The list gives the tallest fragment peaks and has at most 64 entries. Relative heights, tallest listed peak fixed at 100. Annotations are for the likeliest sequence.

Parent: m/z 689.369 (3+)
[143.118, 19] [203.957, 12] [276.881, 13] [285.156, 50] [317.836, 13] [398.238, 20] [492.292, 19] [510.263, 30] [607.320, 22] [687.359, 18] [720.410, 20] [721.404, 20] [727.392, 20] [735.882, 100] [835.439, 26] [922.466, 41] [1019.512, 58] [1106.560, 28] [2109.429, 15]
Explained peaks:
m/z 492.292: y4
m/z 607.320: y5
m/z 720.410: y6
m/z 835.439: y7
m/z 922.466: y8
m/z 1019.512: y9
m/z 510.263: y9++
m/z 1106.560: y10
m/z 687.359: y13++
m/z 735.882: y14++
m/z 285.156: b3
m/z 398.238: b4
m/z 143.118: a2
Likeliest peptide: GINLPTPPGLSPSDLDAFVR
Conf.: almost certain, 99%
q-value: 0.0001
Protein: Coiled-coil and C2 domain-containing protein 1A (Cc2d1a, Q66HA5)
Residues: 655-674

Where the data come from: The specimen is from Rattus norvegicus. The sample was digested using trypsin. Which instrument and fragmentation? Orbitrap Exploris 480 and HCD.